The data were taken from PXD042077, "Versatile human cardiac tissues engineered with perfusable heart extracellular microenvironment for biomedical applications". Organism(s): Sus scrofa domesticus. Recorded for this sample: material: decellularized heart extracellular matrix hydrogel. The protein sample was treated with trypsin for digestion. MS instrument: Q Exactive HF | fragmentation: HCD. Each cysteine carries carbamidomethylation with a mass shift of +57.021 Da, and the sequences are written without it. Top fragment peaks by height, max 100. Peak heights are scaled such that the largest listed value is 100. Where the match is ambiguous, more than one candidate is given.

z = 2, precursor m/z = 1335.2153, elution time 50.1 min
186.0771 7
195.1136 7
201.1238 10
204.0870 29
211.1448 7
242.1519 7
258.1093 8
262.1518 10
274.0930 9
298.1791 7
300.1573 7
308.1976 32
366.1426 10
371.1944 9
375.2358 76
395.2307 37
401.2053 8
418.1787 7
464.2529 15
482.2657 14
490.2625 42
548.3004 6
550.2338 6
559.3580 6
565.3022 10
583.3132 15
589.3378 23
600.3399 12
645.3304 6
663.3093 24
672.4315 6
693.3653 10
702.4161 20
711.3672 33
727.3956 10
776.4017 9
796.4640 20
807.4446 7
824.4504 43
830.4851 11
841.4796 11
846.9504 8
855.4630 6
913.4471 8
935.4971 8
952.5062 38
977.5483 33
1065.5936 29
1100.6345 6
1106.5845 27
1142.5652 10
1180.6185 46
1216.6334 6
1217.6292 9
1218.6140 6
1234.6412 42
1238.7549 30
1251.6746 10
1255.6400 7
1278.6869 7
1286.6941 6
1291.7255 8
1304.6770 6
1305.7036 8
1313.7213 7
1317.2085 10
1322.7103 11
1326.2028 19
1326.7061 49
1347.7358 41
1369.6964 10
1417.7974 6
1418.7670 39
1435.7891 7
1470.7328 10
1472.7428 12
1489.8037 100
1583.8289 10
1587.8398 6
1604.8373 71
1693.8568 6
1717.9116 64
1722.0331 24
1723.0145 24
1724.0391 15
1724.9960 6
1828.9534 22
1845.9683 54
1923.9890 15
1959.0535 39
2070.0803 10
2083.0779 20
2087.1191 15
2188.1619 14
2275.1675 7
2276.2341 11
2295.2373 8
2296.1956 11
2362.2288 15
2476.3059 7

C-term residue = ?
Arginine, symbol R.

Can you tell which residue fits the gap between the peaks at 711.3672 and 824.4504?
The gap equals 113.0832 and corresponds to leucine or isoleucine (L/I), which has a residue mass of 113.0841.

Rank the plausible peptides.
PPLSSTQLQIDAALQEFQLVDLSR [99%]

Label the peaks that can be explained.
y2 262.15
y3 375.24
y4 490.26
y5 589.34
y6 702.42
y7 830.49
y8 977.55
y9 1106.58
y10 1234.64
y11 1347.74
y12 1418.77
y13 1489.80
y14 1604.84
y15 1717.91
y16 1845.97
y17 1959.05
y18 2087.12
y19 2188.16
y20 2275.17
y21 2362.23
y23 2+ 1286.69
b2 195.11
b3 308.20
b4 395.23
b5 482.27
b6 583.31
b7 711.37
b8 824.45
b9 952.51
b10 1065.59
b11 1180.62
b12 1251.67
b13 1322.71
b14 1435.79
y10-H2O 1216.63
y10-NH3 1217.63
y16-NH3 1828.95
y18-NH3 2070.08
b5-H2O 464.25
b6-H2O 565.30
b7-H2O 693.37
b9-NH3 935.50
b13-H2O 1304.68
precursor-H2O 2+ 1326.20
precursor-NH3 2+ 1326.71
LS internal 201.12
PL internal 211.14
QL internal 242.15
QE internal 258.11
PLS internal 298.18
IDA internal 300.16
LQE internal 371.19